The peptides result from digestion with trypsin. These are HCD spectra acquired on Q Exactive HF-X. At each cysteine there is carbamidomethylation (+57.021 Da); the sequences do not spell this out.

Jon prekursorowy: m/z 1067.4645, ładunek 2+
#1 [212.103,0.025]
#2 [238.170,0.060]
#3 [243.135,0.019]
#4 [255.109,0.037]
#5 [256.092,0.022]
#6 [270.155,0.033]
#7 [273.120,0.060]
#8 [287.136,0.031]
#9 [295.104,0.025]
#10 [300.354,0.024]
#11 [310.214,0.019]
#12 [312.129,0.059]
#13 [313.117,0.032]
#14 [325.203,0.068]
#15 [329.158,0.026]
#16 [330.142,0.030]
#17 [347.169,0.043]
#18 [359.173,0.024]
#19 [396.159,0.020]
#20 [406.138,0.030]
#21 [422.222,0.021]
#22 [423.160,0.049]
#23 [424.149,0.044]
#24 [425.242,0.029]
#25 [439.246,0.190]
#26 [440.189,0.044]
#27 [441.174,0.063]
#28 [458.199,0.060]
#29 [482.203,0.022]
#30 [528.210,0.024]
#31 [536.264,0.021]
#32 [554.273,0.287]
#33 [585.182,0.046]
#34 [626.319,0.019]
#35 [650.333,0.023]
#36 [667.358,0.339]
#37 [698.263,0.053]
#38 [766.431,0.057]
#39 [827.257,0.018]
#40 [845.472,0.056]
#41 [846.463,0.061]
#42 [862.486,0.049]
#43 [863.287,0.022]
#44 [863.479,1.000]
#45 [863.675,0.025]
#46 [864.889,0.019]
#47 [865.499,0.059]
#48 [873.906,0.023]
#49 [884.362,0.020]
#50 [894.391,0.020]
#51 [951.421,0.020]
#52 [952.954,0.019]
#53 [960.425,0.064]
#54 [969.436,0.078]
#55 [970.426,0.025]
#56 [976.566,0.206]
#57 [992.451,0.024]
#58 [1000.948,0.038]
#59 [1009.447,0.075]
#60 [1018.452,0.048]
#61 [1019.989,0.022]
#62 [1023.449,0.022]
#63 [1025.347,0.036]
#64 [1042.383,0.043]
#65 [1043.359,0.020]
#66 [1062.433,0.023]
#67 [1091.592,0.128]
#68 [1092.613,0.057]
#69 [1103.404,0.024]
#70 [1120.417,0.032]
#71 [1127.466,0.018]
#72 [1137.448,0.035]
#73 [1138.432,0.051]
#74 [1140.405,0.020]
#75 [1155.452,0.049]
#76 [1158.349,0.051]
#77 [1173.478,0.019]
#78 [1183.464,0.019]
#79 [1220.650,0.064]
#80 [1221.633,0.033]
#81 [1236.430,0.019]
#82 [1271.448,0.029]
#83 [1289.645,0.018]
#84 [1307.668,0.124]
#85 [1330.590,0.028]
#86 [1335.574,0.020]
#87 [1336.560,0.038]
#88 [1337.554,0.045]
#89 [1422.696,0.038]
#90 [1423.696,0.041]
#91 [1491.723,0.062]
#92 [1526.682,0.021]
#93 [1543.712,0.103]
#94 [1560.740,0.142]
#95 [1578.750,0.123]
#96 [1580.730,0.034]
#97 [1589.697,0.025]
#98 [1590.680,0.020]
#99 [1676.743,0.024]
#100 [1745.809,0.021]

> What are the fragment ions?
y(2) = 238.170 | y(3) = 325.203 | y(4) = 439.246 | y(5) = 554.273 | y(6) = 667.358 | y(7) = 766.431 | y(8) = 863.479 | y(9) = 976.566 | y(10) = 1091.592 | y(12) = 1307.668 | y(13) = 1422.696 | y(14) = 1589.697 | b(3) = 273.120 | b(4) = 330.142 | b(5) = 458.199 | b(8) = 827.257 | b(12) = 1271.448 | y(4)-NH3 = 422.222 | y(5)-H2O = 536.264 | y(6)-NH3 = 650.333 | y(8)-H2O = 845.472 | y(12)-H2O = 1289.645 | y(14)-H3PO4 = 1491.723 | y(15)-H3PO4 = 1578.750 | y(16)-NH3++ = 894.391 | b(3)-H2O = 255.109 | b(3)-NH3 = 256.092 | b(4)-H2O = 312.129 | b(4)-NH3 = 313.117 | b(5)-H2O = 440.189 | b(5)-NH3 = 441.174 | b(6)-NH3 = 528.210 | b(12)-H3PO4 = 1173.478 | internal TGQ = 287.136 | internal LPV = 310.214 | internal DLPV = 425.242 | internal PVLDNS = 626.319 | y(13) 13C = 1423.696

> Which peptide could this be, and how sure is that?
* NGTGQSS[+79.9663]DSEDLPVLDNSSK[+4.0251] [very strong]